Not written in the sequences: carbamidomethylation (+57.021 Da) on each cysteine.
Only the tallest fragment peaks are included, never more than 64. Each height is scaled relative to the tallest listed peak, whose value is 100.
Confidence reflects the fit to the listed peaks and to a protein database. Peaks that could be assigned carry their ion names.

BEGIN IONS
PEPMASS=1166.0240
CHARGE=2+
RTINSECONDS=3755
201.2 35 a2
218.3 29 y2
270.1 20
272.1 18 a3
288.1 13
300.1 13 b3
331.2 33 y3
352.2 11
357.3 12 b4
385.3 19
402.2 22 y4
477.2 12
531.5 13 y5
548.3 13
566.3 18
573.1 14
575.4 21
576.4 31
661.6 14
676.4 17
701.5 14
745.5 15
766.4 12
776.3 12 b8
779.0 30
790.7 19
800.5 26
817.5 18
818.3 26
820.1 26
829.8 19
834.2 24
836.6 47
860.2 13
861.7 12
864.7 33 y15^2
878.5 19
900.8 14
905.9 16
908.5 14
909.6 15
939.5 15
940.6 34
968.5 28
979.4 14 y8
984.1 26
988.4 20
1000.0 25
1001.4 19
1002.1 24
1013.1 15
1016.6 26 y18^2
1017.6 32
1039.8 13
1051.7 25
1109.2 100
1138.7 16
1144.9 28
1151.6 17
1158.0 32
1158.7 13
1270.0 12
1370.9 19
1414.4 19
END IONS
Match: DIAGCSGDWTMGTYREEAIAK
Probability correct: 0.99
Lower-ranked matches: n/a
Molecular formula: C98H151N27O35S2; Calculated monoisotopic mass: 2330.0307 Da; Mass error: +1.2 ppm; Matched intensity: 19%; Bonds covered: 9 of 20; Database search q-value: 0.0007; Residues whose order the peaks leave open: D1-A3, C5-S6, G7-D8, W9-T13, Y14-E16, A20-K21

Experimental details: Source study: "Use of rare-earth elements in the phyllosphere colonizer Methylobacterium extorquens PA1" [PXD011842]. Taxonomy: Methylorubrum extorquens PA1. Experimental condition: strain: PA1; material: bacterial cells. Enzyme used for proteolysis: trypsin. Setup: Orbitrap Fusion, HCD. Fragments were measured at unit resolution, so match them within 0.5 m/z.